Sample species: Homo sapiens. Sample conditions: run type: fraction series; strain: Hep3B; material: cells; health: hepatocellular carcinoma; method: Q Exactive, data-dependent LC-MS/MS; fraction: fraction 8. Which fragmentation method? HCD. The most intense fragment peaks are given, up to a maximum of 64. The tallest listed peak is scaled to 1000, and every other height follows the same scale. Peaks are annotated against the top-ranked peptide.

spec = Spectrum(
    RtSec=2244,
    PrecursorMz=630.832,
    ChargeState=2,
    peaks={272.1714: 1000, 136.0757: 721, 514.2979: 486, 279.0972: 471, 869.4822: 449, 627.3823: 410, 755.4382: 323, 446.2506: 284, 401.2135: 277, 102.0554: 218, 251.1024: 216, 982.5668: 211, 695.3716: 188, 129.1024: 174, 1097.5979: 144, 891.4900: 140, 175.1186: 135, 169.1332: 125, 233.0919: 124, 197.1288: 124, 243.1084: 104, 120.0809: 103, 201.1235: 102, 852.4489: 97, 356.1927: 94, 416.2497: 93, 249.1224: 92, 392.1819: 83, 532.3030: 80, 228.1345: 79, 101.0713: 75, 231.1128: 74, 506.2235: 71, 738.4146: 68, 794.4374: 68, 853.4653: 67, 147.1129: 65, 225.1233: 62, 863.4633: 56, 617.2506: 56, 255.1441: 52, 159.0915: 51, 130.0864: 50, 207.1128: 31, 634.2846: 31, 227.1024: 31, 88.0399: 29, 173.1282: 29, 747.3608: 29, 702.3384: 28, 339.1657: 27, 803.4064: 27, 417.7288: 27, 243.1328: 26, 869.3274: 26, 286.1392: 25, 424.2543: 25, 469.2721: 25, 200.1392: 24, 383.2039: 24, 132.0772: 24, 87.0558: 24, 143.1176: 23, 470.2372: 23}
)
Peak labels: 272.1714: y2, 136.0757: imm Y, 514.2979: y4, 279.0972: b2, 869.4822: y7, 627.3823: y5, 755.4382: y6, 401.2135: y3, 102.0554: imm E, 251.1024: a2, 982.5668: y8, 1097.5979: y9, 175.1186: y1, 243.1084: int(NQ), 852.4489: y7-NH3, 356.1927: int(LNQ), 392.1819: b3, 228.1345: int(LN), 101.0713: imm Q, 506.2235: b4, 738.4146: y6-NH3, 225.1233: int(LE-H2O), 617.2506: b5-NH3, 255.1441: y2-NH3, 634.2846: b5, 227.1024: int(EP), 88.0399: imm D, 747.3608: b6, 243.1328: int(LE), 200.1392: int(LN-CO), 383.2039: y3-H2O, 87.0558: imm N
Proposed peptide: YDLNQLLEPR, 99%
Modifications: none
Chemical formula: C56H89N15O18
Calculated monoisotopic mass: 1259.6510 Da
Cleavages seen: 9 of 9
Source protein: Nuclear pore complex protein Nup98-Nup96 (NUP98, P52948)
Location: 1504-1513
Residues the ladder does not order: none